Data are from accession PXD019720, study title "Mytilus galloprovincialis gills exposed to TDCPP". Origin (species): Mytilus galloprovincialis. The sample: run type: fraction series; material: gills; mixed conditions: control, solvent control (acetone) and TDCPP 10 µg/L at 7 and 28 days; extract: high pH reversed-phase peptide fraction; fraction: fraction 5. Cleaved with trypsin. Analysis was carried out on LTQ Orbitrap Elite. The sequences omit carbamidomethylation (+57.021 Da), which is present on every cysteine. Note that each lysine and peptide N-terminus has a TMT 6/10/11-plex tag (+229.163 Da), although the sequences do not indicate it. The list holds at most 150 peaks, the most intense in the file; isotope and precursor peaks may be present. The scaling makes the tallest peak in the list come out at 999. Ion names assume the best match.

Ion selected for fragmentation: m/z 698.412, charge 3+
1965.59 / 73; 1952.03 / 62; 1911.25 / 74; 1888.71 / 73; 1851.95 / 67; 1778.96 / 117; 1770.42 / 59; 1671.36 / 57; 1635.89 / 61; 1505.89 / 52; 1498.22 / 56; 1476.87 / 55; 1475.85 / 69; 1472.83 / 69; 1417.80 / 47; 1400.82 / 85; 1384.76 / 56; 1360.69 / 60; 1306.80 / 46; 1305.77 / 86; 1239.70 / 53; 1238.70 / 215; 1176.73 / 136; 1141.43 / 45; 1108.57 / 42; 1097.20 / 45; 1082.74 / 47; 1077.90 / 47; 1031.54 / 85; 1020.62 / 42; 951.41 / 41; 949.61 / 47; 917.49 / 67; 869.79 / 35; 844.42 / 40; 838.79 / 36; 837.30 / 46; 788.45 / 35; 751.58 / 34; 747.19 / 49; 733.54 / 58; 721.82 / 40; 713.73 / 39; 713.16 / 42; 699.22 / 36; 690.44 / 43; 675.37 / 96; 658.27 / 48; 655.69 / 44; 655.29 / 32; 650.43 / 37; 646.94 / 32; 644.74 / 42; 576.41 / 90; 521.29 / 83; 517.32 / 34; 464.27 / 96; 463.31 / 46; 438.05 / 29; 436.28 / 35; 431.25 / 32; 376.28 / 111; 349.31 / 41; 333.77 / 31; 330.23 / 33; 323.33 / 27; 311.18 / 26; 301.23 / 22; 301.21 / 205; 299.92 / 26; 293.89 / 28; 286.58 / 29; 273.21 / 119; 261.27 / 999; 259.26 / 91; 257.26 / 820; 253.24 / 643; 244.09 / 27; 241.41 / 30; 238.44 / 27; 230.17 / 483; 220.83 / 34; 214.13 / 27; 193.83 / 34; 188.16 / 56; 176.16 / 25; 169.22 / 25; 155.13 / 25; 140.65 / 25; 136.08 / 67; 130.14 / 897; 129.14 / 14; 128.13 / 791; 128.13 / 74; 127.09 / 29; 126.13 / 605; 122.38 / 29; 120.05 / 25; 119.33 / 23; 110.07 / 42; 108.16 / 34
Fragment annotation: reporter ion 130.14, reporter ion 128.13, reporter ion 126.13, cleaved tag 230.17, b1 301.21, y7 1176.73, a1 273.21, y1 376.28, b5 675.37, b2 464.27, y8 1305.77, b9 1031.54, b3 521.29, reporter ion 128.13, immonium Y 136.08, b7 917.49, b12 1360.69, y2 733.54, y4 949.61, a2 436.28, b6 788.45, reporter ion 129.14
Ranked matches:
1. AYGPGLEGGITDKK (99%)
Mods: only the fixed ones
Monoisotopic mass: 2092.2137 Da
Matched intensity: 41%
Bonds covered: 10 of 13
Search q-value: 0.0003
Source protein: Calponin-homology (CH) domain-containing protein (MGAL_10B092334B, A0A8B6CEG0)
Measured neutral mass: 2092.214 Da